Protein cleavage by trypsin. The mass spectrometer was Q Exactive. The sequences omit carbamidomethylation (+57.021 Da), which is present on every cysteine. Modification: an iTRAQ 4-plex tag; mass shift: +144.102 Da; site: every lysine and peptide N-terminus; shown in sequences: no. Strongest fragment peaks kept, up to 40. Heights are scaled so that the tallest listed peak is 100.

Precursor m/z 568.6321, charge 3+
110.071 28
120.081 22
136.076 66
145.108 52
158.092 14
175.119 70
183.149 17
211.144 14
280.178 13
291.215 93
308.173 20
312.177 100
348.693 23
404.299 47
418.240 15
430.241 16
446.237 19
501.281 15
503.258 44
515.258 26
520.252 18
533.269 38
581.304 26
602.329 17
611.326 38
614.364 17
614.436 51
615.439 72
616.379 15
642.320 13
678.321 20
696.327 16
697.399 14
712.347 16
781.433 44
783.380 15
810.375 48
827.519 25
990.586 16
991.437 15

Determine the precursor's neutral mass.
Neutral mass = 3 × (m/z − 1.00728) = 1702.874 Da.

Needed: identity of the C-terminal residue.
Arginine (R)

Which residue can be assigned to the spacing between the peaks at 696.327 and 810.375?
The residue matching the gap of 114.048 is asparagine (N), residue mass 114.043.

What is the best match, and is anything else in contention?
  ATESYNLGIALDHR	firm, 99%

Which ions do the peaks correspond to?
- y2, 312.177
- y1, 175.119
- imm(Y), 136.076
- whole tag, 145.108
- b6, 810.375
- y7, 781.433
- b4, 533.269
- y5, 611.326
- imm(H), 110.071
- b4-H2O, 515.258
- b5-H2O, 678.321
- b3, 446.237
- b5, 696.327
- a3, 418.240
- y1-NH3, 158.092

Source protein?
EF-hand calcium-binding domain-containing protein 3 (Efcab3, Q80X60), residues 328 to 341.